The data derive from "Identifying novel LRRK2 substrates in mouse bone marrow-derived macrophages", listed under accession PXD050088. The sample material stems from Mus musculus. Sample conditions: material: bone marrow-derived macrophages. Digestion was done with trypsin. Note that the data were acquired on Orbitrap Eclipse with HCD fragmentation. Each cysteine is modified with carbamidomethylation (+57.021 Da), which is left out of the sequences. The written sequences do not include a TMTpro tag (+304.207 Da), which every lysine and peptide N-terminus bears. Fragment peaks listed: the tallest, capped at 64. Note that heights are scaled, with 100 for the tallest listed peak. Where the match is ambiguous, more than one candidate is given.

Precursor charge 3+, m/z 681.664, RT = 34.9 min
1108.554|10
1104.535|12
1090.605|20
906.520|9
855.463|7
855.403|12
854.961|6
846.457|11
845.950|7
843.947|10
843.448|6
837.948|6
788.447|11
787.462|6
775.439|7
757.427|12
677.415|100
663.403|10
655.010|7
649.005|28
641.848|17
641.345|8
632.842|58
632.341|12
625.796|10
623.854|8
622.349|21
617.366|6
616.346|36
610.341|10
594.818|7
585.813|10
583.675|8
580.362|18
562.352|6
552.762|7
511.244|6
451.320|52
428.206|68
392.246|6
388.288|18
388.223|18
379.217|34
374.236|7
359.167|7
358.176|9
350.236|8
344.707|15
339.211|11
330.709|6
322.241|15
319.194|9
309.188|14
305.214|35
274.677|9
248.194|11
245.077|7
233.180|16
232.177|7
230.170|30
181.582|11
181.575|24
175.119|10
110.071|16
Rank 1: SRS[+79.9663]AS[+79.9663]PSTQPEK
Confidence in the match: fairly confident
PTMs: phosphorylation on S3 and phosphorylation on S5
Explained intensity: 43%
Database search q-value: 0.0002
Source protein: Myeloid/lymphoid or mixed-lineage leukemia; translocated to, 6 (Mllt6, B1AR10)
Position in protein: 233-244
Precursor neutral mass: 2041.970 Da
Peaks accounted for: 677.415 (y3), 428.206 (b5-H3PO4 2+), 451.320 (y1), 305.214 (intact tag), 649.005 (prec-H3PO4 3+), 1090.605 (y7), 580.362 (y2), 344.707 (b4-H3PO4 2+), 309.188 (b3-H3PO4 2+), 855.403 (b5-H3PO4), 788.447 (y4-NH3), 339.211 (y3 2+), 358.176 (b3 2+), 906.520 (y5), 274.677 (b2 2+), 562.352 (y2-H2O), 617.366 (b3-H3PO4), 787.462 (y4-H2O), 392.246 (b1)